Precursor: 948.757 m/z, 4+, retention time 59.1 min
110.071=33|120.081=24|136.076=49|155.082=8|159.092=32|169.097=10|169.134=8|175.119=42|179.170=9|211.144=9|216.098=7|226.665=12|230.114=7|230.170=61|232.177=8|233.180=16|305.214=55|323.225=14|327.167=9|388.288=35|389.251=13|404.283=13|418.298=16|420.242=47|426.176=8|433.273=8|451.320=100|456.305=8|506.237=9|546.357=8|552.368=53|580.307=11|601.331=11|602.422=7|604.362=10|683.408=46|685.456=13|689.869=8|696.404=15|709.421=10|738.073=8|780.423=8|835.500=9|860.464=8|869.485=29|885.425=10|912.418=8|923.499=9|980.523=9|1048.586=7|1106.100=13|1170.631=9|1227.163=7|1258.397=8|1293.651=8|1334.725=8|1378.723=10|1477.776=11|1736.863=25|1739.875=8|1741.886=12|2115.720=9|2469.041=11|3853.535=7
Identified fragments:
* 451.32 = y1 +K(+304.21)
* 552.37 = y2 +T
* 683.41 = y3 +M
* 869.49 = y4 +W
* 1378.72 = b9
* 689.87 = b9++
* 1048.59 = b13++
* 1106.10 = b14++ +D
* 780.42 = b15+++ +Q
* 980.52 = y5-NH3
* 216.10 = int. SGA
* 120.08 = immonium F
* 159.09 = immonium W
* 305.21 = whole tag
Interpretation: (+304.21)-GREEINFVEIK(+304.21)GDDQLSGAQQWMTK(+304.21)
How sure: high, 90%
Mods: a TMTpro tag on the N-terminus, a TMTpro tag on K11 and a TMTpro tag on K25
Elemental formula: C148[13C]21H270N38[15N]6O51S
Monoisotopic mass: 3791.0134 Da
Intensity explained: 36%
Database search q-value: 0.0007
Protein match: Proline-rich protein PRCC (PRCC, Q92733)
Location: 404-428
Neutral mass: 3790.999 Da

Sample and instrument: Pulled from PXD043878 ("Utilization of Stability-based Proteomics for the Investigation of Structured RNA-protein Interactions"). Sample source (organism): Homo sapiens. The sample was digested using trypsin. Acquisition details: instrument Orbitrap Exploris 480, fragmentation HCD.